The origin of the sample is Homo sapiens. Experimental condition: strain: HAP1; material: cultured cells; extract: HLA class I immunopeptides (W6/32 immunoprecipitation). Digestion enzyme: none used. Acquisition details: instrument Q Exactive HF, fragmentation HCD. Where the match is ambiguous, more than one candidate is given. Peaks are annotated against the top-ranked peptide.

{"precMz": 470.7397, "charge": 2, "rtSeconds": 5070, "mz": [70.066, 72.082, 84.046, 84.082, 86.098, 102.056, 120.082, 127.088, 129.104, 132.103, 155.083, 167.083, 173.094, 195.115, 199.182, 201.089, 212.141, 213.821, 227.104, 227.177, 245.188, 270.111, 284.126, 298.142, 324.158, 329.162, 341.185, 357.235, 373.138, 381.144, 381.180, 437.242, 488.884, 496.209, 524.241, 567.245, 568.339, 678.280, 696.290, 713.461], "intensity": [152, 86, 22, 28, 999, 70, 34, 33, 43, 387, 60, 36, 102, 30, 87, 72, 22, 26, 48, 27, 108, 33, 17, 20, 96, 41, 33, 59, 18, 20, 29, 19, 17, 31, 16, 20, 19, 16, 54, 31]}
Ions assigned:
ion	m/z
y1	132.103
y2	245.188
y5	568.339
b2	201.089
b4	373.138
b6	567.245
b7	696.290
y2-H2O	227.177
b7-H2O	678.280
a2	173.094
int. GP-CO	127.088
int. GP	155.083
int. PP	195.115
int. PE	227.104
int. DGP	270.111
int. PPE	324.158
int. GPPE	381.180
int. PPEL	437.242
immonium P	70.066
immonium E-H2O	84.046
immonium L/I	86.098
immonium E	102.056
Rank 1: AEDGPPELL
Certainty: 0.99
Modified residues: none | Precursor neutral mass: 939.465 Da